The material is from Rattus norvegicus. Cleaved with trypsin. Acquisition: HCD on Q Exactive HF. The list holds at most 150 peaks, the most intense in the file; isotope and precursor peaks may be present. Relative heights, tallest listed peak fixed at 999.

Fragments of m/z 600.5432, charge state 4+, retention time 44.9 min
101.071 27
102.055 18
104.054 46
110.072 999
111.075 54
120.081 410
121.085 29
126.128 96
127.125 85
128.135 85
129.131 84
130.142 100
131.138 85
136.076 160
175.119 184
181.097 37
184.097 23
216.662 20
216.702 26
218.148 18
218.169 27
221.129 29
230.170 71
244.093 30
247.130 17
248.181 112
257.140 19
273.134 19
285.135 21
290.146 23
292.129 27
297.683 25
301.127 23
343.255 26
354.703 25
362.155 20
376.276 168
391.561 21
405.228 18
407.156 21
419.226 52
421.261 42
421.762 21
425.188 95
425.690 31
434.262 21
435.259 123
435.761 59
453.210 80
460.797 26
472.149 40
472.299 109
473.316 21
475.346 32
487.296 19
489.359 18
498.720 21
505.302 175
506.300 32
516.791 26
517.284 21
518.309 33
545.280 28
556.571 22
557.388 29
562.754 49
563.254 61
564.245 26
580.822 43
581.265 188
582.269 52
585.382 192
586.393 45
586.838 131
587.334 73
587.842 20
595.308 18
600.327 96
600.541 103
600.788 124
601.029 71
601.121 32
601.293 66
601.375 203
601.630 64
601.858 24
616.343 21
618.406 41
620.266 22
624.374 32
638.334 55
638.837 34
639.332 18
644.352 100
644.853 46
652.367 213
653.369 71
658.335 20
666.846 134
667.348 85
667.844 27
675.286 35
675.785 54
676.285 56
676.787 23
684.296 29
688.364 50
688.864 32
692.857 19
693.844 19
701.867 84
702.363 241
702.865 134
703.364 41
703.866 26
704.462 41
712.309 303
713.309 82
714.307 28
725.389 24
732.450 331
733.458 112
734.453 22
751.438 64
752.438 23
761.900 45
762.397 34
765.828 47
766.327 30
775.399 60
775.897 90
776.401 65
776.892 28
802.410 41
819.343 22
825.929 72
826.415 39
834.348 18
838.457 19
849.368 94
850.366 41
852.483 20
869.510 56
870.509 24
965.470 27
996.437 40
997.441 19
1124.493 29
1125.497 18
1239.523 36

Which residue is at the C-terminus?
It is arginine (R).

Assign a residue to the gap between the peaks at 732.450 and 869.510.
Taking the difference yields 137.060, in agreement with histidine (H), residue mass 137.059.

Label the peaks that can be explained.
101.07 immonium Q, 102.06 immonium E, 104.05 immonium M, 110.07 immonium H, 111.08 immonium H isotope, 120.08 immonium F, 121.09 immonium F isotope, 126.13 reporter, 127.13 reporter, 128.14 reporter, 129.13 reporter, 130.14 reporter, 131.14 reporter, 136.08 immonium Y, 175.12 y1, 230.17 intact tag, 244.09 int QD, 257.14 int FH-CO, 273.13 int HY-CO, 285.14 int FH, 290.15 y2, 292.13 int YQ, 301.13 int HY, 343.26 b1, 407.16 int YQD, 425.19 y6++, 425.69 y6++ isotope, 435.26 b5++, 435.76 b5++ isotope, 453.21 y3, 472.30 b2, 498.72 y7++, 516.79 b6++, 556.57 y13+++, 557.39 a3, 562.75 y9++, 563.25 y4-H2O, 564.25 y4-NH3, 580.82 b7++, 581.27 y4, 582.27 y4 isotope, 585.38 b3, 600.54 prec++++, 600.79 prec++++ isotope, 620.27 y10++, 638.33 b8++, 638.84 b8++ isotope, 658.34 b9-NH3++, 666.85 b9++, 667.35 b9++ isotope, 667.84 b9++ 2nd isotope, 675.29 y11-H2O++, 675.79 y11-NH3++, 676.29 y11-NH3++ isotope, 676.79 y11-NH3++ 2nd isotope, 684.30 y11++, 693.84 b10-NH3++, 702.36 b10++, 702.87 b10++ isotope, 703.36 b10++ 2nd isotope, 703.87 b10++ 3rd isotope, 712.31 y5, 713.31 y5 isotope, 714.31 y5 2nd isotope, 732.45 b4, 733.46 b4 isotope, 765.83 y12++, 766.33 y12++ isotope, 775.90 b11++, 776.40 b11++ isotope, 849.37 y6, 850.37 y6 isotope, 869.51 b5, 870.51 b5 isotope, 965.47 b14-NH3++, 996.44 y7, 997.44 y7 isotope, 1124.49 y9, 1125.50 y9 isotope, 1239.52 y10

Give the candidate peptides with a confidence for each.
{"(tmt)-IELFHYQDGAFHMQYDR": "confident"}